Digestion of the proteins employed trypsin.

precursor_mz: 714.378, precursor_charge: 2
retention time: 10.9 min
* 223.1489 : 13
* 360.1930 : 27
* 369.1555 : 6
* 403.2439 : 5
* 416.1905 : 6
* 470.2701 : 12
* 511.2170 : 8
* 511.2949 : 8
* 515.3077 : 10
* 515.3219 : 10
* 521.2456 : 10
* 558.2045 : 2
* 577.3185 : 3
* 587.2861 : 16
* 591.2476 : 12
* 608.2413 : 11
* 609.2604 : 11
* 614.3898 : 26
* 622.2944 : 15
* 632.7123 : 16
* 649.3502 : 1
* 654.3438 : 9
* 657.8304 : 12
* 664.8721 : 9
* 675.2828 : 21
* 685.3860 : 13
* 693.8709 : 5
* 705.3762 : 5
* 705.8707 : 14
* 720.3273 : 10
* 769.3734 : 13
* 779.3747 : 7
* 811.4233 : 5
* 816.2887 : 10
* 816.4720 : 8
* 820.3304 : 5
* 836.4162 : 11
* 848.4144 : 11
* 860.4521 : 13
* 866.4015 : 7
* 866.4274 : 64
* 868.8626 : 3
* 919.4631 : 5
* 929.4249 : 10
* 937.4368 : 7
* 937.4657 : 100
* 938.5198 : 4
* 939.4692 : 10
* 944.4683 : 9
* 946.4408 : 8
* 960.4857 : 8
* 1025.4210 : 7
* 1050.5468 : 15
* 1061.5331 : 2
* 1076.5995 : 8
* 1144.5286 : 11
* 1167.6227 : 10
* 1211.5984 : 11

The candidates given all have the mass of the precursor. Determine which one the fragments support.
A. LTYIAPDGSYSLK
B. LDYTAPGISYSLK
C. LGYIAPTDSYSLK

A.

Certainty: 0.99
Fragment annotation:
937.4657  y9
866.4274  y8
360.1930  b3-H2O
1050.5468  y10
705.8707  prec-NH3^2
769.3734  y7
657.8304  y12^2
848.4144  y8-H2O
654.3438  y6
919.4631  y9-H2O
705.3762  prec-H2O^2